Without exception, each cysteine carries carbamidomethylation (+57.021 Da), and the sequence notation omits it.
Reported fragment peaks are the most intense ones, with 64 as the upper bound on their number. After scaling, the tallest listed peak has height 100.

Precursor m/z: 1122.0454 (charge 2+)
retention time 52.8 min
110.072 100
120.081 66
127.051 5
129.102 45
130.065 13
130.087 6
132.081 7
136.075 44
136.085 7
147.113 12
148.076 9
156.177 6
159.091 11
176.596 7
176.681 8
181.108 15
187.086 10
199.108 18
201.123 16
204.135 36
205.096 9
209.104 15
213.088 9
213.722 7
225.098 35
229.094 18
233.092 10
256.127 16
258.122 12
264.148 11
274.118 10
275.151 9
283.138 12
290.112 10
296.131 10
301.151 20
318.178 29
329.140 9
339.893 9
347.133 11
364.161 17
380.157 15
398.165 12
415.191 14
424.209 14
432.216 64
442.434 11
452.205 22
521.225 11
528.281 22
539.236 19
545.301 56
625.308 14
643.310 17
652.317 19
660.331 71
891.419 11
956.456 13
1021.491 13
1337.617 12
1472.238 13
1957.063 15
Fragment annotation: 147.113 [y1 +K] | 204.135 [y2 +G] | 318.178 [y3 +N] | 432.216 [y4 +N] | 545.301 [y5 +L] | 660.331 [y6 +D] | 1021.491 [y9 +DFV] | 452.205 [b4] | 539.236 [b5 +S] | 652.317 [b6 +I] | 1337.617 [b12] | 129.102 [y1-H2O] | 130.087 [y1-NH3] | 301.151 [y3-NH3] | 415.191 [y4-NH3] | 528.281 [y5-NH3] | 643.310 [y6-NH3] | 956.456 [y17-NH3^2+] | 521.225 [b5-H2O] | 424.209 [a4] | 181.108 [int. AH-CO] | 201.123 [int. SI] | 209.104 [int. AH] | 225.098 [int. HS] | 229.094 [int. NN] | 258.122 [int. WA] | 110.072 [immonium H] | 120.081 [immonium F] | 159.091 [immonium W]
Peptide call: GWAHSITQQNVDFVDLNNGK
Match confidence: firm, 99%
Theoretical neutral mass: 2242.0767 Da
Matched intensity: 68%
Cleavages seen: 11 of 19
Protein's organism: Homo sapiens
Observed mass: 2242.076 Da
Specificity: one end was not made by the enzyme

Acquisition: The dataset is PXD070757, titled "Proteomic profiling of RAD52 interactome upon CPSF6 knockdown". Sampled organism(s): Homo sapiens. Experimental condition: strain: HEK293T; material: cells; genotype: control shRNA; treatment: RAD52-FLAG bait; extract: anti-FLAG immunoprecipitation. Digestion of the proteins employed trypsin. The spectra come from Q Exactive, and fragmentation was by HCD.